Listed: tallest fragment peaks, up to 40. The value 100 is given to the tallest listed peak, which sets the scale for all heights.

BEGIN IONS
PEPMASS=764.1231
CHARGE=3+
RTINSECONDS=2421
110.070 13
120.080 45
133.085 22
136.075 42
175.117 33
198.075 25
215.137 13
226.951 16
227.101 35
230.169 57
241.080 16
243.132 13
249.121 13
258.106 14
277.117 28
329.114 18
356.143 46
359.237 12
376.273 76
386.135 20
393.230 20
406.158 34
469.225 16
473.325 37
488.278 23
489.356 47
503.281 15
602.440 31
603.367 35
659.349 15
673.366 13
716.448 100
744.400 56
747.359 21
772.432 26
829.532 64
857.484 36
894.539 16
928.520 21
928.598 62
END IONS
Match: (tmt)-YPLIIVPEEIEYLLK(tmt) (99%)
Modifications: a TMT 6/10/11-plex tag on the N-terminus and a TMT 6/10/11-plex tag on K15
Elemental formula: C106[13C]8H182N18[15N]2O28
Calculated mass: 2289.3642 Da
Precursor mass error: -7.3 ppm
Bond coverage: 9 of 14
Observed mass: 2289.347 Da
Residues the ladder does not order: P2-L3, P7-I10, E11-Y12
Matched peaks:
376.273 → y1
489.356 → y2
602.440 → y3
894.539 → y5
393.230 → b1
603.367 → b3
716.448 → b4
829.532 → b5
928.598 → b6
673.366 → y9-NH3²⁺
215.137 → int EI-CO
227.101 → int PE
243.132 → int EI
356.143 → int PEE
469.225 → int PEEI
136.075 → immonium Y
230.169 → cleaved tag

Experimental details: They suggest casein labelled with tandem mass tags (TMT) and measured in four runs, possibly as a method or standard test. The peptides result from digestion with trypsin. Ions fragmented via HCD.